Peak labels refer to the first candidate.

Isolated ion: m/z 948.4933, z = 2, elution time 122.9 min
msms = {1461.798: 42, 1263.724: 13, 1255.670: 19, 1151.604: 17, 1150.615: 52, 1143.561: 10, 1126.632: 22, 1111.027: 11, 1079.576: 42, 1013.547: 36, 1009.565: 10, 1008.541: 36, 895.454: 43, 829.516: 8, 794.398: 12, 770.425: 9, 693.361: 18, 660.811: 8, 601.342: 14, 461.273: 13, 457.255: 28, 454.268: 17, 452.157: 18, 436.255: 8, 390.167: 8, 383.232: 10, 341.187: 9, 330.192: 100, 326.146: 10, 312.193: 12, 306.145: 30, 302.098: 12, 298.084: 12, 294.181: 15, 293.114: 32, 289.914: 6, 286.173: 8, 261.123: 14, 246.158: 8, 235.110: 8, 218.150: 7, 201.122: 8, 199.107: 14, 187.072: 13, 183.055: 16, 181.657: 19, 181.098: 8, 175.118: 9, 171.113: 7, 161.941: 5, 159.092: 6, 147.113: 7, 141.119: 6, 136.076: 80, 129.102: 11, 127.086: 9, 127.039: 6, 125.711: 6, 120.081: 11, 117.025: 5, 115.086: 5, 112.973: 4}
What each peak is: 147.113 y1, 218.150 y2, 461.273 y5, 693.361 y7, 895.454 y9, 1008.541 y10, 1079.576 y11, 1150.615 y12, 1461.798 y15, 306.145 b3, 129.102 y1-H2O, 201.122 y2-NH3, 115.086 a2, 294.181 int. PTL-H2O, 312.193 int. PTL, 383.232 int. PTLA, 390.167 int. YEP, 454.268 int. PTLAA, 136.076 imm(Y)
Shortlist:
1) AAYEPTLAALTTTMTAAAK: high, 99%
Error: +0.5 ppm; Cleavages seen: 10 of 18; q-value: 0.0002; Source protein: HTH-type transcriptional regulator Mce2R (mce2R, P9WMG5); Location: 176-194; Protein's organism: Mycobacterium tuberculosis

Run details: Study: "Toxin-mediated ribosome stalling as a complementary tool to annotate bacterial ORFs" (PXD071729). Taxon: Mycobacterium tuberculosis H37Rv. enzyme=trypsin. Data were collected on Orbitrap Eclipse.